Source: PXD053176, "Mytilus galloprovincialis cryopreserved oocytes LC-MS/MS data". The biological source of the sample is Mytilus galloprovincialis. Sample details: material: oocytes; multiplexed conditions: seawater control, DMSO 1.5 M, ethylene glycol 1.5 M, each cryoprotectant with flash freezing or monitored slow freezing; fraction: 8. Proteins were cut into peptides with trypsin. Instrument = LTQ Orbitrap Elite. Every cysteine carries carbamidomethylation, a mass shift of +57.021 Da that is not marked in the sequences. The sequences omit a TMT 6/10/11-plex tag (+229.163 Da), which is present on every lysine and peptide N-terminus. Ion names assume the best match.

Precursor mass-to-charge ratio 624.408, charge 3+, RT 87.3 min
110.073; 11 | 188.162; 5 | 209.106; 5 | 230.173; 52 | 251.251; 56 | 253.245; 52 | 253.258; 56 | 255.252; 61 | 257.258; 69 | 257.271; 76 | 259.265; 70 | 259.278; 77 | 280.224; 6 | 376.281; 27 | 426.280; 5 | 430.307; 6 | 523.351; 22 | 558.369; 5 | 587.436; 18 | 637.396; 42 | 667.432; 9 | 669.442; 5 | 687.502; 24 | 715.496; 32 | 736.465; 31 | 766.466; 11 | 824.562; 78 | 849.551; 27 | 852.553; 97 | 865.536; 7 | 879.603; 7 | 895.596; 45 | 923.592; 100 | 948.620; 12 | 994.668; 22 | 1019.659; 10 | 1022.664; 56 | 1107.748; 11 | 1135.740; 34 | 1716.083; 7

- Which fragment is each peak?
  110.07 -> imm(H), 209.11 -> int HA, 230.17 -> cleaved tag, 376.28 -> y1, 523.35 -> y2, 587.44 -> b1, 637.40 -> y3, 687.50 -> a2, 715.50 -> b2, 736.47 -> y4, 824.56 -> a3, 849.55 -> y5, 852.55 -> b3, 895.60 -> a4, 923.59 -> b4, 948.62 -> y6, 994.67 -> a5, 1019.66 -> y7, 1022.66 -> b5, 1107.75 -> a6, 1135.74 -> b6

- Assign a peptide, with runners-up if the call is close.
  KQHAVLVNFK (0.90)

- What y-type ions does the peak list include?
  y1, y2, y3, y4, y5, y6 and y7.

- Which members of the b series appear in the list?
  b1, b2, b3, b4, b5 and b6.